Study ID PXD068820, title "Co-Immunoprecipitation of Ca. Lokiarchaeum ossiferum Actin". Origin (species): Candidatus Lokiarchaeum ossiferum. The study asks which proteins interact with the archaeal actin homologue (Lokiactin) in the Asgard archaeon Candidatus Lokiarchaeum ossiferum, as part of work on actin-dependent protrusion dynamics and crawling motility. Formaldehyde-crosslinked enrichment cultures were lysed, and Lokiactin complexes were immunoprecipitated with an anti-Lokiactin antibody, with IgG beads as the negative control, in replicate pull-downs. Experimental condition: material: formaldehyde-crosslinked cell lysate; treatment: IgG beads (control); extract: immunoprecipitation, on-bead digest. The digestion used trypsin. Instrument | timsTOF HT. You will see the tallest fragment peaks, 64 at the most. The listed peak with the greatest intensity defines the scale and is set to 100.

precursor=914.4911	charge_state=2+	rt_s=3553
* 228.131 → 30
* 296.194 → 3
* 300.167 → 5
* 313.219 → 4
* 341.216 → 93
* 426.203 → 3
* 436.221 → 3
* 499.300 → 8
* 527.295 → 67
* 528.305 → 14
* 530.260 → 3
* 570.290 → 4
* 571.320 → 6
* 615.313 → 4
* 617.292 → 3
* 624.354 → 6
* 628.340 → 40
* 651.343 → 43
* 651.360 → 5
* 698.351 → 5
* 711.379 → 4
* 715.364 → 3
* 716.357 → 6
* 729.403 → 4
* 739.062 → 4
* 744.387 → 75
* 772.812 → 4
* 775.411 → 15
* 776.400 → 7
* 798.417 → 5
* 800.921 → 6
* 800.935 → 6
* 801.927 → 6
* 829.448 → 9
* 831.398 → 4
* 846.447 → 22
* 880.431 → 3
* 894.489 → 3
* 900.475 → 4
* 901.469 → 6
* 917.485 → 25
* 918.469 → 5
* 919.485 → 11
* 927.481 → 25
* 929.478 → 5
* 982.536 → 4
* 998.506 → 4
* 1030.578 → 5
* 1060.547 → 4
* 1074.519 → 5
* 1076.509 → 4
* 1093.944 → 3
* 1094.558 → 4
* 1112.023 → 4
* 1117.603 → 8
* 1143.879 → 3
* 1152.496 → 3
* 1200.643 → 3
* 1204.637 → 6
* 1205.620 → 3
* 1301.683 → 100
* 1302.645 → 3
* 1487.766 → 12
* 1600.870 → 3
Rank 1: NIIWPSSIAAFGPTTPR
Conf.: 99%
Not ruled out: none found
Modifications: none; Share of listed intensity explained: 74%; Cleavages seen: 11 of 16; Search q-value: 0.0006; Protein: GDP-L-fucose synthase (NEF87_000166, A0ABY6HKD3); Protein's organism: Candidatus Lokiarchaeum; Observed mass: 1826.968 Da
What each peak is:
228.131	b2+
313.219	a3+
341.216	b3+
499.300	a4+
527.295	b4+
571.320	y5+
624.354	b5+
628.340	y6+
651.343	y13++
711.379	b6+
744.387	y14++
775.411	y7+
798.417	b7+
800.921	y15++
846.447	y8+
917.485	y9+
982.536	b9+
1030.578	y10+
1117.603	y11+
1200.643	b11+
1204.637	y12+
1301.683	y13+
1487.766	y14+
1600.870	y15+